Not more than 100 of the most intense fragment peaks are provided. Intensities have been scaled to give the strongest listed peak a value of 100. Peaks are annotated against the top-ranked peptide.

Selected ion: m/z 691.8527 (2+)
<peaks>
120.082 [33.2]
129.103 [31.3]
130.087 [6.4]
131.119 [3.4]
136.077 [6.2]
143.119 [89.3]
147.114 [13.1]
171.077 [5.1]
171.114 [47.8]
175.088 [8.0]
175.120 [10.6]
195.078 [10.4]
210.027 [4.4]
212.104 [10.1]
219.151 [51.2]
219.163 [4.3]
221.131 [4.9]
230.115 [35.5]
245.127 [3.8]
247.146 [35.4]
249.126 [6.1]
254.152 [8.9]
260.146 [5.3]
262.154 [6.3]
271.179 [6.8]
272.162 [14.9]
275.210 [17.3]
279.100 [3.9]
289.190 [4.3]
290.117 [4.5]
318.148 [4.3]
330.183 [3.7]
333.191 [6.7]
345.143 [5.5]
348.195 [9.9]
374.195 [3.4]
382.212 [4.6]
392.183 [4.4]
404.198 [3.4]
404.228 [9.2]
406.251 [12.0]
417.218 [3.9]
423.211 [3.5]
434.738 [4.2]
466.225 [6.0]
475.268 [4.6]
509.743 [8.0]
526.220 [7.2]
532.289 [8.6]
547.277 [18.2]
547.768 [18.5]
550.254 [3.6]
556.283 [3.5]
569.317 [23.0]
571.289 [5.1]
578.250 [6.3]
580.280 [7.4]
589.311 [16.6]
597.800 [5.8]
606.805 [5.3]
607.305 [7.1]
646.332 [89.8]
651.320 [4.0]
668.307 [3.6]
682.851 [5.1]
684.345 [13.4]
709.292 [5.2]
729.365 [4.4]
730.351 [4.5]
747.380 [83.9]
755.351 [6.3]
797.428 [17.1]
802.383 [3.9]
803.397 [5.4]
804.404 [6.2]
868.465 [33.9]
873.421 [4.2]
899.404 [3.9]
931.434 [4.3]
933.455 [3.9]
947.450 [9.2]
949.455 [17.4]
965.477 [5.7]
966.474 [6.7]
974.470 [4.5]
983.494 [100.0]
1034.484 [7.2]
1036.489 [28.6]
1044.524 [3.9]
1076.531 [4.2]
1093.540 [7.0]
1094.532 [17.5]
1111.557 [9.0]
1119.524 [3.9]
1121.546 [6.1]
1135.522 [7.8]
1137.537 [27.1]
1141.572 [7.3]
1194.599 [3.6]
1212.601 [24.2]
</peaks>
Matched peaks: 129.10 [y1-H2O], 130.09 [y1-NH3], 136.08 [immonium Y], 143.12 [a2], 147.11 [y1], 171.11 [b2], 212.10 [int(TQ-H2O)], 230.12 [int(TQ)], 254.15 [b3-H2O], 260.15 [int(MK)], 272.16 [b3], 275.21 [y2], 279.10 [int(DY)], 345.14 [int(TQN[+0.9840])], 382.21 [b4-H2O], 392.18 [int(LDY)], 406.25 [y3], 423.21 [int(YMK)], 434.74 [y7++], 547.28 [y9-H2O++], 547.77 [y9-NH3++], 556.28 [y9++], 569.32 [y4], 597.80 [y10-H2O++], 606.81 [y10++], 607.31 [y10++ M+1], 682.85 [precursor-H2O++], 684.35 [y5], 797.43 [y6], 868.47 [y7], 965.48 [y8-H2O], 966.47 [y8-NH3], 983.49 [y8], 1093.54 [y9-H2O], 1094.53 [y9-NH3], 1111.56 [y9], 1194.60 [y10-H2O], 1212.60 [y10]
Shortlist:
1) GITQN[+0.9840]ALDYMKK (99%)
Modified residues: deamidation on N5
Error: -0.2 ppm
Explained intensity: 49%
Backbone bonds with an ion: 10 of 11
Residues whose order the peaks leave open: G1-I2

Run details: The digesting enzyme was trypsin. The measurements used Orbitrap Exploris 480 as the mass spectrometer and HCD for fragmentation.